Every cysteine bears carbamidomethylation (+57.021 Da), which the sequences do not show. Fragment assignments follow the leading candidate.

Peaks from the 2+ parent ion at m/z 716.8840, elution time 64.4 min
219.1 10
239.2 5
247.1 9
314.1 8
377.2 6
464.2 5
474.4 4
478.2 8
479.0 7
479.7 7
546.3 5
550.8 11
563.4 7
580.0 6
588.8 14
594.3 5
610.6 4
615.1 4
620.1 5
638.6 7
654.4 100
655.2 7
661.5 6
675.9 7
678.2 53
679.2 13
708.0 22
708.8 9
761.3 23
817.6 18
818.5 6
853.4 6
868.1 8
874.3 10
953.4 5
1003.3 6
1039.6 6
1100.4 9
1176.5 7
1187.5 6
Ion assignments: 853.4 y7, 1039.6 y9 +SV, 1176.5 y10 +H, 588.8 y10(2+), 1187.5 b10, 239.2 b2-H2O, 377.2 b3-NH3, 563.4 b5-NH3, 708.0 parent-H2O(2+)
Candidate: QQHSVLFEAFVK [very likely]
PTMs: none
Formula: C67H101N17O18
Monoisotopic mass: 1431.7510 Da
Error: +1.7 ppm
Share of listed intensity explained: 17%
Protein's organism: Filifactor alocis
Measured neutral mass: 1431.753 Da

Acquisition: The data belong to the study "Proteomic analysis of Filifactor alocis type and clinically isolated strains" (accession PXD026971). The biological material was derived from Filifactor alocis. Plate-grown cells (FAA, anaerobic, 3 days) suspended in PBS, digested with PreOmics iST kit; nano-LC C18 (EASY-Spray) 110 min gradient, Orbitrap Fusion DDA, HCD ion trap MS/MS; pooled reference sample for Progenesis label-free quantification. Recorded for this sample: material: cells; medium: fastidious anaerobe agar; time: 3 days; extract: tryptic digest (PreOmics iST). Digest: trypsin. Spectra were recorded on Orbitrap Fusion using HCD fragmentation. Fragment m/z values are accurate only to about 0.5.